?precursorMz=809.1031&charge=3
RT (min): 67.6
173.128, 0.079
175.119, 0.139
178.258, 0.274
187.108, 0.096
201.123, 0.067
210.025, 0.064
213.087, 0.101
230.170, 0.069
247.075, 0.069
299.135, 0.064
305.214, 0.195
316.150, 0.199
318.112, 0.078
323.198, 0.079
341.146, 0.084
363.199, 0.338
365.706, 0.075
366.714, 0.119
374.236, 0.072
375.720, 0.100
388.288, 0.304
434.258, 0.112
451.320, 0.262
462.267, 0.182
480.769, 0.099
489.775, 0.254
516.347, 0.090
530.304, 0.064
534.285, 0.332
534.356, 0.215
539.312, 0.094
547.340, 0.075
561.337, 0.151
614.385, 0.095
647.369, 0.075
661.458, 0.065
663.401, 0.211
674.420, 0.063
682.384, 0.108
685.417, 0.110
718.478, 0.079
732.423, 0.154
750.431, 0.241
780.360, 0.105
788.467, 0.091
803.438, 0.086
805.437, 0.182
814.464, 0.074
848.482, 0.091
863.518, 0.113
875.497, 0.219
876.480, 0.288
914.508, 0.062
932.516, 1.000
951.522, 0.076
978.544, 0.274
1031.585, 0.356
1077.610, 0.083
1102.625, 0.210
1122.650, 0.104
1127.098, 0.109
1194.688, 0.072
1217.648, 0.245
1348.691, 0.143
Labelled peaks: 175.119 -> y1 +R, 363.199 -> y3 +ST, 462.267 -> y4 +V, 561.337 -> y5 +V, 674.420 -> y6 +I, 788.467 -> y7 +N, 875.497 -> y8 +S, 932.516 -> y9 +G, 1031.585 -> y10 +V, 1102.625 -> y11 +A, 1217.648 -> y12 +D, 1348.691 -> y13 +M, 534.356 -> b2 +K(tmtpro)T, 663.401 -> b3 +E, 750.431 -> b4 +S, 375.720 -> b4++, 863.518 -> b5 +I, 978.544 -> b6 +D, 489.775 -> b6++, 1077.610 -> b7 +V, 539.312 -> b7++, 914.508 -> y9-H2O, 516.347 -> b2-H2O, 323.198 -> b3-H2O++, 732.423 -> b4-H2O, 366.714 -> b4-H2O++, 480.769 -> b6-H2O++, 530.304 -> b7-H2O++, 173.128 -> internal-SI-CO, 187.108 -> internal-VS, 201.123 -> internal-SI, 247.075 -> internal-MD, 316.150 -> internal-SID, 318.112 -> internal-MDA, 305.214 -> tag ion
Sequence: K(tmtpro)TESIDVMDAVGSNIVVSTR (prob. 99%)
Modifications: a TMTpro tag on K1; Monoisotopic mass: 2424.2855 Da; Intensity explained: 63%; Cleavages seen: 17 of 19; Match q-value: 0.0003; Protein: NADH-ubiquinone oxidoreductase 75 kDa subunit, mitochondrial (Ndufs1, Q91VD9); Protein positions: 247-266; Order taken from the database: K1-T2, S18-T19

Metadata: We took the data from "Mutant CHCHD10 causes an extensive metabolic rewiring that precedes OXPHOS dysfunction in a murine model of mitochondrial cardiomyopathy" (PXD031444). Biological source: Mus musculus. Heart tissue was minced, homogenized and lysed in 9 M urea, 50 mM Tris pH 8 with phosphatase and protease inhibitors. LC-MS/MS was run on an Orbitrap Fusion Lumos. Sample details: material: heart. Proteins were digested with trypsin. Fragmentation was carried out by HCD, with Orbitrap Fusion Lumos as the instrument.